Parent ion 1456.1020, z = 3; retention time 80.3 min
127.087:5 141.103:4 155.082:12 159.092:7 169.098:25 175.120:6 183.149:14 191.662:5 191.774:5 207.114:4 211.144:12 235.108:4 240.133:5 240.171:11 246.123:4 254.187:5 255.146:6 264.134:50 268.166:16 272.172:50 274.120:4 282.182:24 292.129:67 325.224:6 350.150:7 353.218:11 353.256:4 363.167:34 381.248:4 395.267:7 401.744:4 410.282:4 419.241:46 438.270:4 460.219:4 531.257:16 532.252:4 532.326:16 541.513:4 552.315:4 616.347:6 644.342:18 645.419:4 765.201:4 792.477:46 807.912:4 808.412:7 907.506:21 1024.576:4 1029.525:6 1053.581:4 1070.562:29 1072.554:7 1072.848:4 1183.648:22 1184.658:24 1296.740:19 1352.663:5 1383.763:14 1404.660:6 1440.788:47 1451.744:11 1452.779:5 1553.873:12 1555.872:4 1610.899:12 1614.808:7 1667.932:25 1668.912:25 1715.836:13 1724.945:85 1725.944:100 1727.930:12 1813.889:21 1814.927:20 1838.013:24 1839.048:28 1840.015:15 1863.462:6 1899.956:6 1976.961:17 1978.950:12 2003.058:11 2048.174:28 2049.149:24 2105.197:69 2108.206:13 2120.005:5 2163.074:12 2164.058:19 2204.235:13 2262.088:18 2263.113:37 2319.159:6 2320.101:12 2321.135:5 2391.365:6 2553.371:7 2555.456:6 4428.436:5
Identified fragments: y1+ +R at 175.120, y2+ +P at 272.172, y3+ +F at 419.241, y4+ +L at 532.326, y5+ +L at 645.419, y6+ +F at 792.477, y7+ +D at 907.506, y8+ +Y at 1070.562, y9+ +L at 1183.648, y10+ +L at 1296.740, y11+ +S at 1383.763, y12+ +G at 1440.788, y13+ +L at 1553.873, y14+ +G at 1610.899, y15+ +G at 1667.932, y16+ +G at 1724.945, y17+ +I at 1838.013, y19+ +PI at 2048.174, y19++ at 1024.576, y20+ +G at 2105.197, y21+ +V at 2204.235, y23+ +YW at 2553.371, b2+ +(cam)-SF at 292.129, b3+ +A at 363.167, b4+ +P at 460.219, b5+ +A at 531.257, b6+ +I at 644.342, b10+ at 1029.525, b16+ at 1813.889, b17+ +Y at 1976.961, b18+ +W at 2163.074, b19+ +V at 2262.088, b20+ +G at 2319.159, y2-NH3+ at 255.146, b2-H2O+ at 274.120, a2+ at 264.134, a6+ at 616.347, internal GP-CO at 127.087, internal AP-CO at 141.103, internal GP at 155.082, internal AP at 169.098, internal PI-CO at 183.149, internal PI at 211.144, internal APA at 240.133, internal GPI at 268.166, internal PAI at 282.182, internal YW at 350.150, internal APAI at 353.218, internal GPII at 381.248, internal PAIL at 395.267, internal PIIGG at 438.270, imm W at 159.092, y9+ isotope at 1184.658, y16+ isotope at 1725.944
Proposed peptide: (cam)-SFAPAILTGNFTNHWVYWVGPIIGGGLGSLLYDFLLFPR - moderate, 75%
Precursor neutral mass: 4365.284 Da

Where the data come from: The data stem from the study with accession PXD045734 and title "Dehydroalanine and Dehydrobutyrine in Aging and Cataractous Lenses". Sample origin: Homo sapiens. Conditions of this sample: material: lens fiber cells; extract: urea-insoluble fraction; lens region: inner nucleus. Proteolysis was carried out with trypsin. How were the spectra acquired? On Q Exactive, using HCD.